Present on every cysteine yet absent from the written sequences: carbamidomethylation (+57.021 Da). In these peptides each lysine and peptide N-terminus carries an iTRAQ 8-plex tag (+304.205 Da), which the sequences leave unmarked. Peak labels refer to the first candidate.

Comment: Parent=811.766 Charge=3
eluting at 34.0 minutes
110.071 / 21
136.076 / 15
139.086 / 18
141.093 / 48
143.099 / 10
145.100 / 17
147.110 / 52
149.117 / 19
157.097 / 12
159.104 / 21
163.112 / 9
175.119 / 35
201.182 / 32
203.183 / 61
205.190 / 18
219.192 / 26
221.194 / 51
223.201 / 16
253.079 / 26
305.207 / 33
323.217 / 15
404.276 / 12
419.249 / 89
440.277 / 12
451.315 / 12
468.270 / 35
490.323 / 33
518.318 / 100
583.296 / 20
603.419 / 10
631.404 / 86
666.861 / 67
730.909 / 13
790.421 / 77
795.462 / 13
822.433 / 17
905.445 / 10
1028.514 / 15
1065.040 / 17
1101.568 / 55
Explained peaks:
y1 +R	175.119
y7	790.421
y8 +D	905.445
y10 +PV	1101.568
b1 +Y	468.270
b2 +D	583.296
b6²⁺	666.861
b9²⁺ +PVD	822.433
a1	440.277
immonium Y	136.076
Match: YDTTKDPVDGPYNIAR
Certainty: high
PTMs: only the fixed ones | Elemental formula: C94[13C]14H169N27[15N]2O34 | From protein: VCBS repeat-containing protein (C7M84_000902, A0A423TV81) | Observed mass: 2432.276 Da | Termini: one end was not made by the enzyme | Order not fixed by the main ion series: T3-D6, P7-V8, G10-A15

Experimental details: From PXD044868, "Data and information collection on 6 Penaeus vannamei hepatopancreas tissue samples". organism=Penaeus vannamei. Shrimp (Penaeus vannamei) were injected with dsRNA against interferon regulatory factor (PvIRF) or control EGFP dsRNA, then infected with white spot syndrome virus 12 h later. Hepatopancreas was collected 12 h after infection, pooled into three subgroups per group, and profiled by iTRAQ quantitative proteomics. Sample details: material: hepatopancreas; treatment: white spot syndrome virus infection; time: 12 h post infection. Proteolysis: trypsin. The data come from Q Exactive HF.